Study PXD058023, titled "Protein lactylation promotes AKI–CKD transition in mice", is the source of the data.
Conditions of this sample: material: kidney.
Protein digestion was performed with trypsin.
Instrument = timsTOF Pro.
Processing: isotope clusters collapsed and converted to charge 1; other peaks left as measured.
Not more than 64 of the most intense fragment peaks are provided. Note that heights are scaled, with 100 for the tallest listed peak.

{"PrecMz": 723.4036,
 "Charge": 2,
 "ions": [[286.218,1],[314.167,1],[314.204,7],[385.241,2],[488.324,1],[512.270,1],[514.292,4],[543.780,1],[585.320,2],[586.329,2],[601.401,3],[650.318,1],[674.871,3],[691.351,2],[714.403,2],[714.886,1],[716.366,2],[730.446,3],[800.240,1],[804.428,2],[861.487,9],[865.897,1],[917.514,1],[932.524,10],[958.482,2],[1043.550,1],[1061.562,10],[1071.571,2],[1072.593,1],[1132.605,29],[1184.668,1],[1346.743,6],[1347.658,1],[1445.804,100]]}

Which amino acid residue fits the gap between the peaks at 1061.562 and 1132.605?
Here the gap is 71.043, a match for alanine (A) with its residue mass of 71.037.

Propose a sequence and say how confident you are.
VK(hib)AEAMEILLSR, fairly high, 90%

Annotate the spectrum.
286.218	a2+
314.204	b2+
385.241	b3+
488.324	y4+
514.292	b4+
585.320	b5+
601.401	y5+
714.403	precursor-H2O++
714.886	precursor-NH3++
716.366	b6+
730.446	y6+
861.487	y7+
932.524	y8+
958.482	b8+
1043.550	y9-H2O+
1061.562	y9+
1071.571	b9+
1132.605	y10+
1184.668	b10+
1346.743	y11+
1445.804	precursor+